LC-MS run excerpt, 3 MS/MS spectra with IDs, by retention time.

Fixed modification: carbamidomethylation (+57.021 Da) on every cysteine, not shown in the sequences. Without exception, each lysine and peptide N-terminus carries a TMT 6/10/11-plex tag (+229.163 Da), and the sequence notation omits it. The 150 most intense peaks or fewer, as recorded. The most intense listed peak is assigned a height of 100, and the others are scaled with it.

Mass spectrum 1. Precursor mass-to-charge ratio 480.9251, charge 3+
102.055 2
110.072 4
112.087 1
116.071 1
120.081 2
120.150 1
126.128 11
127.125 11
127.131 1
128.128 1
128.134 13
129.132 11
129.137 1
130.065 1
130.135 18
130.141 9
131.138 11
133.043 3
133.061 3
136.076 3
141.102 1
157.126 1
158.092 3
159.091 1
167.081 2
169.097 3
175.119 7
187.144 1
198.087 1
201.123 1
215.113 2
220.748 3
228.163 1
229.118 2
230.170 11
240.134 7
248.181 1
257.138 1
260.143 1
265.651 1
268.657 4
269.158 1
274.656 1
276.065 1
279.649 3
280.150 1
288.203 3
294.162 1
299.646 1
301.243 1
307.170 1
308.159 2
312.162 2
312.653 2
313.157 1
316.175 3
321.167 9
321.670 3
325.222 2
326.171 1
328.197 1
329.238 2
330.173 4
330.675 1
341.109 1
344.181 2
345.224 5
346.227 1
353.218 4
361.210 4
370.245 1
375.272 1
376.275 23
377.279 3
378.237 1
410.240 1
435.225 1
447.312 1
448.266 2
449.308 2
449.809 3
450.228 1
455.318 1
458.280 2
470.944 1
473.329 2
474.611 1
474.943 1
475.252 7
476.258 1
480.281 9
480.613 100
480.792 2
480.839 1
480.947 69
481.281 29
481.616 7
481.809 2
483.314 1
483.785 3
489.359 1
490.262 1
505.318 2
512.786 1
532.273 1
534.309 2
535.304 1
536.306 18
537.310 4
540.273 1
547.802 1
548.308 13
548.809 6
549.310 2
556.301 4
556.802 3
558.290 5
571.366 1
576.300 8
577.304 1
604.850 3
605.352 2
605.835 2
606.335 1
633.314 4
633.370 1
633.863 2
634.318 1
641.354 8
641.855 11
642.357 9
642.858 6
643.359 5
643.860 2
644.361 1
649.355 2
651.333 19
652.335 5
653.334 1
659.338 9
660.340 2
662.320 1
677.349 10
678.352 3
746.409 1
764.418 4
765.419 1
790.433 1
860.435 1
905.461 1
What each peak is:
376.275,y1 +K
536.306,y2 +C
268.657,y2^2
651.333,y3 +D
326.171,y3^2
764.418,y4 +L
361.210,b1 +M
475.252,b2 +N
576.300,b3 +T
677.349,b4 +T
790.433,b5 +L
905.461,b6 +D
260.143,y2-NH3^2
746.409,y4-H2O
532.273,y7-NH3^2
558.290,b3-H2O
659.338,b4-H2O
548.308,a3
649.355,a4
201.123,internal LD-CO
229.118,internal LD
276.065,internal DC
133.043,immonium C(cam)
230.170,intact tag
126.128,tag reporter
127.125,tag reporter
127.131,tag reporter
128.128,tag reporter
128.134,tag reporter
129.132,tag reporter
129.137,tag reporter
130.135,tag reporter
130.141,tag reporter
131.138,tag reporter
269.158,y2^2+i
377.279,y1+i
476.258,b2+i
537.310,y2+i
549.310,a3+i
577.304,b3+i
652.335,y3+i
653.334,y3+2i
660.340,b4-H2O+i
678.352,b4+i
765.419,y4+i
Putative peptide: MNTTLDCK
How sure: very strong, 99%
Modifications: only the fixed ones
Calculated mass: 1439.7518 Da
Cleavages seen: 7 of 7
Protein match: Sulfurtransferase-like selenium metabolism protein YedF (yedF, A0ABX6NBY2)

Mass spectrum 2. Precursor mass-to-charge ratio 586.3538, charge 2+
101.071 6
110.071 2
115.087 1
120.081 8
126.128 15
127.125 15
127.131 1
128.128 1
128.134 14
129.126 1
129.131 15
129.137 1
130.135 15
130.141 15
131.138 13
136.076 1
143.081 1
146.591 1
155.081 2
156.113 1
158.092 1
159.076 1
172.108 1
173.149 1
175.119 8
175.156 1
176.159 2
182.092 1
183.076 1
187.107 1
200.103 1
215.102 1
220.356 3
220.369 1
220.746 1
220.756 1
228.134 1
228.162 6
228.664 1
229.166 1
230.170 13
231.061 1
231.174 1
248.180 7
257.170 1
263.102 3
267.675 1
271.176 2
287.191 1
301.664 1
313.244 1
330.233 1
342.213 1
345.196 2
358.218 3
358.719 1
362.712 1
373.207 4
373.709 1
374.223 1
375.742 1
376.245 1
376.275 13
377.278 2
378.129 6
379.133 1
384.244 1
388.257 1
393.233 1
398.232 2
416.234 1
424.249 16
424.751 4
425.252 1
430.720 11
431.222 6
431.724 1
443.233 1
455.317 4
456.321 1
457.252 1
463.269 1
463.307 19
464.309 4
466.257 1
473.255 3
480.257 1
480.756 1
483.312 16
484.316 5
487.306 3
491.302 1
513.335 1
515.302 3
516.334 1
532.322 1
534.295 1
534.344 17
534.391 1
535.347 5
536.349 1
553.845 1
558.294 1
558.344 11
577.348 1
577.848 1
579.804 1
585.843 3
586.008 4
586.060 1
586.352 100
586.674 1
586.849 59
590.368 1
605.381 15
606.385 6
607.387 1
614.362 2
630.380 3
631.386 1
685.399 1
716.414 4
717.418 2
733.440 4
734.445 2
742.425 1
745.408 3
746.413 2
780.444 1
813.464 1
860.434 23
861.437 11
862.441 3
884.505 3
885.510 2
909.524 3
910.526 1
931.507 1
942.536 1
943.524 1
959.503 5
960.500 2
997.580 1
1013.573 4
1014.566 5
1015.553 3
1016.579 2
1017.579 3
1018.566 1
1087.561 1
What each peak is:
175.119,y1 +R
614.362,y6
685.399,y7 +A
287.191,b1 +G
374.223,b2 +S
487.306,b3 +L
558.344,b4 +A
742.425,b6 +PS
813.464,b7 +A
884.505,b8 +A
997.580,b9 +L
158.092,y1-NH3
271.176,y2-NH3
342.213,y3-NH3
577.348,p-H2O^2
586.352,p^2
230.170,intact tag
126.128,tag reporter
127.125,tag reporter
127.131,tag reporter
128.128,tag reporter
128.134,tag reporter
129.126,tag reporter
129.131,tag reporter
129.137,tag reporter
130.135,tag reporter
130.141,tag reporter
131.138,tag reporter
231.174,intact tag+i
577.848,p-H2O^2+i
586.849,p^2+i
885.510,b8+i
Putative peptide: GSLAPSAALR
How sure: strong, 90%
Modifications: only the fixed ones
Calculated mass: 1170.6924 Da
Cleavages seen: 8 of 9

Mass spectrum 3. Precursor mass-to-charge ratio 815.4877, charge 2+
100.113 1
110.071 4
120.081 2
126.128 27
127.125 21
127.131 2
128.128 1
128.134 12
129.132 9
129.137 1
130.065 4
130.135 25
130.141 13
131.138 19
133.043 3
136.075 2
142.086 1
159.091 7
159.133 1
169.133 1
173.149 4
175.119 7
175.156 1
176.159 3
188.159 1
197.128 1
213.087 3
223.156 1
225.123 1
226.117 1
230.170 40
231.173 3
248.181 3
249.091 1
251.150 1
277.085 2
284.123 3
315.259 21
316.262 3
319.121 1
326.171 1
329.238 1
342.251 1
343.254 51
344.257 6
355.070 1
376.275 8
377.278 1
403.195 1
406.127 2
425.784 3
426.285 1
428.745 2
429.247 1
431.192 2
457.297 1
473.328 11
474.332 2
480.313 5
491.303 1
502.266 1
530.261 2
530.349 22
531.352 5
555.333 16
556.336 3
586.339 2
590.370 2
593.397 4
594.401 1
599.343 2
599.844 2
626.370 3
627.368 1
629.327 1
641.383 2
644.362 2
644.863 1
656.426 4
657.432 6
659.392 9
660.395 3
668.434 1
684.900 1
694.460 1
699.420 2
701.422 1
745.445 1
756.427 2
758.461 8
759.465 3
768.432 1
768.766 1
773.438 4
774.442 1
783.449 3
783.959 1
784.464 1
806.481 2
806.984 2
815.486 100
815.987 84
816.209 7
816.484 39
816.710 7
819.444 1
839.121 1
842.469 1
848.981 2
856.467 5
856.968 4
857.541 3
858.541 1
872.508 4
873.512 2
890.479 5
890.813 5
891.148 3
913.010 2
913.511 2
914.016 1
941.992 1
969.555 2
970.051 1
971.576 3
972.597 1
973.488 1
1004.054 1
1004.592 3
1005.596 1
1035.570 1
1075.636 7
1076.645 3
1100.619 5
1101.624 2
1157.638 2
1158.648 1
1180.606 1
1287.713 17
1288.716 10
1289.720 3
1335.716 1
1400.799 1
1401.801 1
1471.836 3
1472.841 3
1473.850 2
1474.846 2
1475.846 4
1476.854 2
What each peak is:
376.275,y1 +K
473.328,y2 +P
530.349,y3 +G
659.392,y4 +E
758.461,y5 +V
1004.592,y7 +FV
1075.636,y8 +A
1287.713,y10 +PD
644.362,y10^2
343.254,b1 +L
555.333,b3 +PD
626.370,b4 +A
773.438,b5 +F
872.508,b6 +V
971.576,b7 +V
1100.619,b8 +E
1157.638,b9 +G
641.383,y4-H2O
315.259,a1
745.445,a5
806.481,p-H2O^2
815.486,p^2
213.087,internal PD
284.123,internal PDA
431.192,internal PDAF
530.261,internal PDAFV
629.327,internal PDAFVV
120.081,immonium F
230.170,intact tag
126.128,tag reporter
127.125,tag reporter
127.131,tag reporter
128.128,tag reporter
128.134,tag reporter
129.132,tag reporter
129.137,tag reporter
130.135,tag reporter
130.141,tag reporter
131.138,tag reporter
231.173,intact tag+i
316.262,a1+i
344.257,b1+i
377.278,y1+i
474.332,y2+i
531.352,y3+i
556.336,b3+i
627.368,b4+i
644.863,y10^2+i
660.395,y4+i
759.465,y5+i
774.442,b5+i
806.984,p-H2O^2+i
815.987,p^2+i
816.484,p^2+2i
873.512,b6+i
1005.596,y7+i
1076.645,y8+i
1101.624,b8+i
1158.648,b9+i
1288.716,y10+i
1289.720,y10+2i
Putative peptide: LPDAFVVEGPK
How sure: very strong, 99%
Modifications: only the fixed ones
Calculated mass: 1628.9543 Da
Cleavages seen: 9 of 10

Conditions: The sample was taken from Oceanidesulfovibrio marinus. Sample conditions: run type: fraction series; strain: CS1; material: cells. Enzyme used for proteolysis: trypsin. Which instrument and fragmentation? Q Exactive Plus and HCD.